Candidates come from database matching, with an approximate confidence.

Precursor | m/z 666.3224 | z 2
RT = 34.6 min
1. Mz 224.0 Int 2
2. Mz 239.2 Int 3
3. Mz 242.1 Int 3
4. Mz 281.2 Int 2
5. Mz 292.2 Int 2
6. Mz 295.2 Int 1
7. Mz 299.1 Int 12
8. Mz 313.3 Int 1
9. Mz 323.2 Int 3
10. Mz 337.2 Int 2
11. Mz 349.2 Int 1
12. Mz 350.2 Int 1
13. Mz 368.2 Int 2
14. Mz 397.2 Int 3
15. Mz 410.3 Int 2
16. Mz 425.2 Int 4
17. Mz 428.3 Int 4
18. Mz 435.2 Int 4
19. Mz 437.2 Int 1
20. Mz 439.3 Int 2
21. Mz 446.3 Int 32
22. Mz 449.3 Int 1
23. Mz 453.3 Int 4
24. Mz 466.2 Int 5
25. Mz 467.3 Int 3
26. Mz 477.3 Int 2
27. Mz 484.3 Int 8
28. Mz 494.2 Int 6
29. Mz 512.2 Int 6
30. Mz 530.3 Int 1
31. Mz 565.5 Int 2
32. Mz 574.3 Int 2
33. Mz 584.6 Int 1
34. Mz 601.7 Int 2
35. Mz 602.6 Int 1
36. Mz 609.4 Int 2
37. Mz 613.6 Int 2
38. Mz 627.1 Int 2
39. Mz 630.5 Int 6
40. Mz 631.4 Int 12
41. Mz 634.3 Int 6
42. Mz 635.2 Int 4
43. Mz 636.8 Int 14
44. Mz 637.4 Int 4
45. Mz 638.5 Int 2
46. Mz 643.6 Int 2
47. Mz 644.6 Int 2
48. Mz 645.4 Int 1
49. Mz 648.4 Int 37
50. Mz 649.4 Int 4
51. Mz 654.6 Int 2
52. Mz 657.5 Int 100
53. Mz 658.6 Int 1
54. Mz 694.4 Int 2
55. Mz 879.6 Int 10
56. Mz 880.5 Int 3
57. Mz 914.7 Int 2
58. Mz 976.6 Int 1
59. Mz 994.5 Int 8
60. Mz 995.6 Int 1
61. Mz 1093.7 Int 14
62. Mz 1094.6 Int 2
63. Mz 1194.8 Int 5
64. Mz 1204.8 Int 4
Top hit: HTVN(+0.98)GQENLYR
Confidence: 0.95
Modifications: deamidation on N4 | Molecular formula: C56H86N18O20 | Theoretical neutral mass: 1330.6266 Da | Precursor mass error: +2.8 ppm | Explained intensity: 39% | Protein match: Elastin-binding protein EbpS (ebpS, A6QH29) | Position in protein: 439-449
Ion assignments:
1. Mz 224.0 Int 2 unassigned
2. Mz 239.2 Int 3 b2
3. Mz 242.1 Int 3 unassigned
4. Mz 281.2 Int 2 unassigned
5. Mz 292.2 Int 2 unassigned
6. Mz 295.2 Int 1 unassigned
7. Mz 299.1 Int 12 unassigned
8. Mz 313.3 Int 1 unassigned
9. Mz 323.2 Int 3 unassigned
10. Mz 337.2 Int 2 unassigned
11. Mz 349.2 Int 1 unassigned
12. Mz 350.2 Int 1 unassigned
13. Mz 368.2 Int 2 unassigned
14. Mz 397.2 Int 3 unassigned
15. Mz 410.3 Int 2 unassigned
16. Mz 425.2 Int 4 a4
17. Mz 428.3 Int 4 unassigned
18. Mz 435.2 Int 4 b4-H2O
19. Mz 437.2 Int 1 unassigned
20. Mz 439.3 Int 2 unassigned
21. Mz 446.3 Int 32 unassigned
22. Mz 449.3 Int 1 unassigned
23. Mz 453.3 Int 4 b4
24. Mz 466.2 Int 5 unassigned
25. Mz 467.3 Int 3 unassigned
26. Mz 477.3 Int 2 unassigned
27. Mz 484.3 Int 8 unassigned
28. Mz 494.2 Int 6 unassigned
29. Mz 512.2 Int 6 unassigned
30. Mz 530.3 Int 1 unassigned
31. Mz 565.5 Int 2 unassigned
32. Mz 574.3 Int 2 unassigned
33. Mz 584.6 Int 1 unassigned
34. Mz 601.7 Int 2 unassigned
35. Mz 602.6 Int 1 unassigned
36. Mz 609.4 Int 2 unassigned
37. Mz 613.6 Int 2 unassigned
38. Mz 627.1 Int 2 unassigned
39. Mz 630.5 Int 6 unassigned
40. Mz 631.4 Int 12 unassigned
41. Mz 634.3 Int 6 unassigned
42. Mz 635.2 Int 4 unassigned
43. Mz 636.8 Int 14 unassigned
44. Mz 637.4 Int 4 unassigned
45. Mz 638.5 Int 2 unassigned
46. Mz 643.6 Int 2 unassigned
47. Mz 644.6 Int 2 unassigned
48. Mz 645.4 Int 1 unassigned
49. Mz 648.4 Int 37 unassigned
50. Mz 649.4 Int 4 unassigned
51. Mz 654.6 Int 2 unassigned
52. Mz 657.5 Int 100 parent-H2O^2
53. Mz 658.6 Int 1 unassigned
54. Mz 694.4 Int 2 y5
55. Mz 879.6 Int 10 y7
56. Mz 880.5 Int 3 y7 iso1
57. Mz 914.7 Int 2 unassigned
58. Mz 976.6 Int 1 unassigned
59. Mz 994.5 Int 8 unassigned
60. Mz 995.6 Int 1 unassigned
61. Mz 1093.7 Int 14 y9
62. Mz 1094.6 Int 2 y9 iso1
63. Mz 1194.8 Int 5 y10
64. Mz 1204.8 Int 4 unassigned

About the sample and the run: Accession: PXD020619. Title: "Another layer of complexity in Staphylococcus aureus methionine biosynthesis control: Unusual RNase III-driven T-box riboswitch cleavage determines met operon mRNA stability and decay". The sample was taken from Staphylococcus aureus subsp. aureus str. Newman. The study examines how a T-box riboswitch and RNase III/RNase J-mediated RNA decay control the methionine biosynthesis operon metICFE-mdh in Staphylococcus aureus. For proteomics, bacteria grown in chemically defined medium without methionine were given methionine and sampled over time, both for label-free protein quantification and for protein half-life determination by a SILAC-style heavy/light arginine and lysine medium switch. The protein sample was treated with trypsin for digestion. Dissociation method: CID. Low-resolution MS/MS; allow 0.5 m/z on fragment masses.